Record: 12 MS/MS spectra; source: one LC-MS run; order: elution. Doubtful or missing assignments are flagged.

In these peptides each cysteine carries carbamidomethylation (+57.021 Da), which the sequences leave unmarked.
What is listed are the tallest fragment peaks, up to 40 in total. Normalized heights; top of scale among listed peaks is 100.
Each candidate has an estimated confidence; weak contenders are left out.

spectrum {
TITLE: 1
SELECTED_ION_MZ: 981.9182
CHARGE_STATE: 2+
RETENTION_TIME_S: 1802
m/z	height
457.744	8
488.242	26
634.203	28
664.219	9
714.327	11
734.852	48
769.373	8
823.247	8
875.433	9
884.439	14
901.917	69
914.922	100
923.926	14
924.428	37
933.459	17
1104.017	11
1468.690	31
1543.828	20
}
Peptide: EPTS[Phospho]PPFRPCPEPDEK [80%]; or EPT[Phospho]SPPFRPCPEPDEK [10%]
The peaks do not settle the modification site.
Protein: Semaphorin-4C (SEMA4C, Q9C0C4)
Explained peaks, taking the likeliest candidate: 488.242 is y4 | 714.327 is y6 +PE | 1468.690 is y12 | 734.852 is y12^2 | 769.373 is y13-H3PO4^2

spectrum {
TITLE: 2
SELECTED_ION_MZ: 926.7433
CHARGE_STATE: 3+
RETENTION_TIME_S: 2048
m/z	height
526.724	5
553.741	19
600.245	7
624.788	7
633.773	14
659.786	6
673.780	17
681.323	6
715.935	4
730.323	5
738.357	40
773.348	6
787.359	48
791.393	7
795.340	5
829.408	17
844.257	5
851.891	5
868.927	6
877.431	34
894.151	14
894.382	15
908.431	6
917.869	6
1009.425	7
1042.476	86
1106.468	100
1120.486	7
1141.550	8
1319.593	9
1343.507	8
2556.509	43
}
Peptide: ARPPS[Phospho]EHNTEFLNVPDQGM[Oxidation]AGMQR [45%]; or ARPPS[Phospho]EHNTEFLNVPDQGMAGM[Oxidation]QR [25%]; or ARPPSEHNT[Phospho]EFLNVPDQGM[Oxidation]AGMQR [20%]
The peaks do not settle the modification site.
Protein: Unconventional myosin-If (MYO1F, O00160)
Explained peaks, taking the likeliest candidate: 894.382 is y8 | 1009.425 is y9 +D | 1106.468 is y10 +P | 553.741 is y10^2 | 1319.593 is y12 +NV | 600.245 is b10^2 | 673.780 is b11^2 +F | 730.323 is b12^2 +L | 787.359 is b13^2 +N | 1042.476 is y10-CH4SO | 1141.550 is y11-CH4SO | 526.724 is b9-H2O^2 | 624.788 is b11-H3PO4^2 | 681.323 is b12-H3PO4^2 | 738.357 is b13-H3PO4^2

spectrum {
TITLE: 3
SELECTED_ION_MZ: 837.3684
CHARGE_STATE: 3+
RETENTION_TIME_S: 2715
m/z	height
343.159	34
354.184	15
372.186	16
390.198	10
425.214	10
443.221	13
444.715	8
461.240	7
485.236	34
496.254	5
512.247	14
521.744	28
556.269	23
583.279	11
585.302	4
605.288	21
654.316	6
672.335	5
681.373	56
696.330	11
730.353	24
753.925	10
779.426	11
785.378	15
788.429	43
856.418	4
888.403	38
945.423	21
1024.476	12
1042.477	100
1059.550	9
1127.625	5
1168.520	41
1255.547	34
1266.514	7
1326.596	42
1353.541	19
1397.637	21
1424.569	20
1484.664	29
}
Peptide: none found

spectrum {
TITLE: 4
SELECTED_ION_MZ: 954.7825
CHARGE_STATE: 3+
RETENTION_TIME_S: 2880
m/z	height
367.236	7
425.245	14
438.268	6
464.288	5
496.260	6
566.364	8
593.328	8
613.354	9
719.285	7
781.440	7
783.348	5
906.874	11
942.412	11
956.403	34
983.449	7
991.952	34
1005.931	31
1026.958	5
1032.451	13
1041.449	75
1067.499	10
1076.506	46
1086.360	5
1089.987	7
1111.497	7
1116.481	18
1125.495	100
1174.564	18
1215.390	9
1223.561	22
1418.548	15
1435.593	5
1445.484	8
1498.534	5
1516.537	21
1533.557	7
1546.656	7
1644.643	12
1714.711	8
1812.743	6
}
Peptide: none found

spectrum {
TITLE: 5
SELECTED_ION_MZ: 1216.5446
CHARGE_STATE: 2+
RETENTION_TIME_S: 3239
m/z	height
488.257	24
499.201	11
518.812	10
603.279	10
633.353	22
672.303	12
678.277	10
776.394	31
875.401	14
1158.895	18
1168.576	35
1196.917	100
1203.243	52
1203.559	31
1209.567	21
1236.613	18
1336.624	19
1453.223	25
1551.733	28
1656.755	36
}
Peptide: no peptide assigned

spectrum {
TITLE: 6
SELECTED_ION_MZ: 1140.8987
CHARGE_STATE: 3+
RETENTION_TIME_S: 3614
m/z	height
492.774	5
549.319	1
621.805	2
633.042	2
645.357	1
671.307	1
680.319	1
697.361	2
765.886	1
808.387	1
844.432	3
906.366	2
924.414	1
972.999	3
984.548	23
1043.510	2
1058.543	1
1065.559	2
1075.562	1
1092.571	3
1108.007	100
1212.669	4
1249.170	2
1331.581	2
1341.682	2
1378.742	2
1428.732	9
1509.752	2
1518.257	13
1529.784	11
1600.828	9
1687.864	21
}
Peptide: EVSSRPST[Phospho]PGLSVVSGISATSEDIPNKIEDLR [35%]; or EVSS[Phospho]RPSTPGLSVVSGISATSEDIPNKIEDLR [20%]; or EVS[Phospho]SRPSTPGLSVVSGISATSEDIPNKIEDLR [20%]; or EVSSRPS[Phospho]TPGLSVVSGISATSEDIPNKIEDLR [15%]
The peaks do not settle the modification site.
Protein: GTPase-activating protein and VPS9 domain-containing protein 1 (GAPVD1, Q14C86)
Explained peaks, taking the likeliest candidate: 645.357 is y5 | 984.548 is y8 +PNK | 492.774 is y8^2 | 549.319 is y9^2 +I | 1212.669 is y10 +D | 1341.682 is y11 +E | 1428.732 is y12 +S | 1529.784 is y13 +T | 1600.828 is y14 +A | 1687.864 is y15 +S | 844.432 is y15^2 | 972.999 is y18^2 +SGI | 1249.170 is y24^2 | 1509.752 is b29^2 | 906.366 is b8-H2O | 680.319 is b13-H2O^2 | 1378.742 is b14-H3PO4 | 1518.257 is b30-H3PO4^2

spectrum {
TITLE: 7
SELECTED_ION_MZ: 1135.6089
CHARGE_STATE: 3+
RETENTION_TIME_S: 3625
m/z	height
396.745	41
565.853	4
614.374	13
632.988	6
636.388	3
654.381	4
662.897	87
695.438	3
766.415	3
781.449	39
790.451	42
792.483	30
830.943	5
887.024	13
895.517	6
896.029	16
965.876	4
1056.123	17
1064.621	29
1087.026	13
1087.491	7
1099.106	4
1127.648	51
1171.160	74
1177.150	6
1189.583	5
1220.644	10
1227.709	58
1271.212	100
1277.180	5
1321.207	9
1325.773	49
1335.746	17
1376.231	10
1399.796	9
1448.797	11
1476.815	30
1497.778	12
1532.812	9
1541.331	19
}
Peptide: ILEGPQQSLSGS[Phospho]PLQPIPASPPPQIPPGLRPR [85%]
Molecular formula: C150H247N42O46P; Protein: DNA-directed RNA polymerase I subunit RPA34 (POLR1G, O15446)
Explained peaks: 695.438 is y6 | 792.483 is y7 +P | 396.745 is y7^2 | 565.853 is y10^2 +PQI | 1227.709 is y11 +P | 614.374 is y11^2 | 662.897 is y12^2 +P | 790.451 is y15^2 +PAS | 895.517 is y17^2 +PI | 1064.621 is y20^2 +PLQ | 766.415 is b7 | 654.381 is y12-NH3^2 | 781.449 is y15-H2O^2 | 887.024 is y17-NH3^2 | 1056.123 is y20-NH3^2 | 1127.648 is y22-H3PO4^2 | 1171.160 is y23-H3PO4^2 | 1271.212 is y25-H3PO4^2

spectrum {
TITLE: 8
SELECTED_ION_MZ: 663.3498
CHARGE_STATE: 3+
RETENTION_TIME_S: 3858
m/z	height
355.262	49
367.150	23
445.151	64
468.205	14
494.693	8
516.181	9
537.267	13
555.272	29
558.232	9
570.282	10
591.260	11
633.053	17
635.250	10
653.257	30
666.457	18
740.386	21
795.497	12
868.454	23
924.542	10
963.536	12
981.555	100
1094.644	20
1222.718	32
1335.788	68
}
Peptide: unassigned

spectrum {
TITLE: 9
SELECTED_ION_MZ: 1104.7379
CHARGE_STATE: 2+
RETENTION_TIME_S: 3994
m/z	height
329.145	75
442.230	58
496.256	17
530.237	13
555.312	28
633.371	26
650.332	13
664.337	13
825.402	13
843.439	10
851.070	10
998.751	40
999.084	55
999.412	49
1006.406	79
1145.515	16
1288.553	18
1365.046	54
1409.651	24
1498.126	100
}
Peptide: unidentified

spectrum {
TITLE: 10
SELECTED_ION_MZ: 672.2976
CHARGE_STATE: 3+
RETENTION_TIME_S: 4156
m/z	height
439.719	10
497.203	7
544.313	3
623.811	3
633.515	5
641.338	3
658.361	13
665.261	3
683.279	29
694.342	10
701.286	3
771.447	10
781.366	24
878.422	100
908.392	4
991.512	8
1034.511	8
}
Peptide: S[Phospho]TSEGAWPQLPSGLSMMR [40%]; or STS[Phospho]EGAWPQLPSGLSMMR [30%]; or ST[Phospho]SEGAWPQLPSGLSMMR [20%]
The peaks do not settle the modification site.
Protein: Gasdermin-D (GSDMD, P57764)
Explained peaks, taking the likeliest candidate: 694.342 is y6 | 781.366 is y7 +S | 878.422 is y8 +P | 439.719 is y8^2 | 991.512 is y9 +L | 701.286 is b7-H3PO4

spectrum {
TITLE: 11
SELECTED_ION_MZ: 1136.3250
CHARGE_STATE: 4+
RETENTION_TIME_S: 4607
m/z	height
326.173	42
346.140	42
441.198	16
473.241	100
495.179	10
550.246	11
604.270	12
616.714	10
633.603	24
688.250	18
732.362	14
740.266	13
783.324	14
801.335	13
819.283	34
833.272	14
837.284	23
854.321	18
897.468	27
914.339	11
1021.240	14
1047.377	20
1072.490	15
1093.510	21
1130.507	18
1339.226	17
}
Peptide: no reliable match

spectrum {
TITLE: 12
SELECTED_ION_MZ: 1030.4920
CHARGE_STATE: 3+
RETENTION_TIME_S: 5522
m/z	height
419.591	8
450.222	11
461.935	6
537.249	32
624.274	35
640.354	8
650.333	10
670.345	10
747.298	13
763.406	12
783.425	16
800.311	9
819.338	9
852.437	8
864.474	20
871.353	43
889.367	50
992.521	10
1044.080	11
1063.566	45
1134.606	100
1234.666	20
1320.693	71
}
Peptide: S[Phospho]MSETGTAAAPGVSSELLSVAAQTLLSSDTK [30%]; or SMS[Phospho]ETGTAAAPGVSSELLSVAAQTLLSSDTK [20%]; or SMSETGT[Phospho]AAAPGVSSELLSVAAQTLLSSDTK [15%]; or SMSET[Phospho]GTAAAPGVSSELLSVAAQTLLSSDTK [15%]
The peaks do not settle the modification site.
Explained peaks, taking the likeliest candidate: 450.222 is y4 | 537.249 is y5 +S | 650.333 is y6 +L | 763.406 is y7 +L | 864.474 is y8 +T | 992.521 is y9 +Q | 1063.566 is y10 +A | 1134.606 is y11 +A | 1320.693 is y13 +SV | 747.298 is b8-H3PO4 | 889.367 is b10-H3PO4

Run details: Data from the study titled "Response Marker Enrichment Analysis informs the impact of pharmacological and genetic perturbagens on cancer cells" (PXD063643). Species: Homo sapiens. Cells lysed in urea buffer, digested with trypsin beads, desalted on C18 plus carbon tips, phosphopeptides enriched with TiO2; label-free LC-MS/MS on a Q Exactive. The sample: strain: MV4-11; material: acute myeloid leukaemia cell line cells; health: acute myeloid leukaemia; extract: phosphopeptide enrichment (TiO2). Cleavage enzyme: trypsin. Acquisition was done on Q Exactive.